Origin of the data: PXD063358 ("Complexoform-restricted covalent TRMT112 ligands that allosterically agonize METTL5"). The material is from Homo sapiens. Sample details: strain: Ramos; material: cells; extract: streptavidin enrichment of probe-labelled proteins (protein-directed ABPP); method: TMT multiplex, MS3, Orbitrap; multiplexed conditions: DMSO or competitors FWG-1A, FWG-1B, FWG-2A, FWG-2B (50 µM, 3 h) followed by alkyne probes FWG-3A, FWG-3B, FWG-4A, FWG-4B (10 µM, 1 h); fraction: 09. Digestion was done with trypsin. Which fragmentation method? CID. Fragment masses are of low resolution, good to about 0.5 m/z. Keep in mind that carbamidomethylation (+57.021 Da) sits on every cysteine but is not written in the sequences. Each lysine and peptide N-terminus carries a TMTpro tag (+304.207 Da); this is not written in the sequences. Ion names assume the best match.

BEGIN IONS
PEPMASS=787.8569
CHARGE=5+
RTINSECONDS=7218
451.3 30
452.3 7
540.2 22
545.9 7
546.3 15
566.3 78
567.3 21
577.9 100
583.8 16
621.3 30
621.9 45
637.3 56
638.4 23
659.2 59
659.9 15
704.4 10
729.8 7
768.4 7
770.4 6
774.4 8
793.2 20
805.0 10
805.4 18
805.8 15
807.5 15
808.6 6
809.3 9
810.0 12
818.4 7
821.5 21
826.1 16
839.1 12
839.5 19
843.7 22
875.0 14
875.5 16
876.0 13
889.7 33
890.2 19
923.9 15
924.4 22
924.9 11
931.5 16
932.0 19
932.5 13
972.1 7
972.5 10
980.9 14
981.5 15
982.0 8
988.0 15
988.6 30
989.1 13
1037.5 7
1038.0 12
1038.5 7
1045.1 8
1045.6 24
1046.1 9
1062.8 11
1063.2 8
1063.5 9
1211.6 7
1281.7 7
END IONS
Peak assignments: y1 (451.3); y1+i (452.3); y2 (566.3); y2+i (567.3); y3 (637.3); y3+i (638.4); y5 (807.5); y5+i (808.6); b10(2+) (875.0); y15(2+) (924.4); b11(2+) (931.5); y16-18(2+) (972.1); y16(2+) (981.5); b12(2+) (988.6); y17(2+) (1038.0); b13(2+) (1045.1)
Top hit: ALKEENIQTLLINPNIATVQTSQGLADK
Assignment confidence: highly likely, 90%
PTMs: only the fixed ones; Calculated mass: 3934.2561 Da; Precursor mass error: -2.0 ppm; Share of listed intensity explained: 31%; Cleavages seen: 8 of 27; Protein match: Multifunctional protein CAD (CAD, P27708); Observed mass: 3934.248 Da; Stretches of unproven order: A1-L10, P14-Q23, G24-L25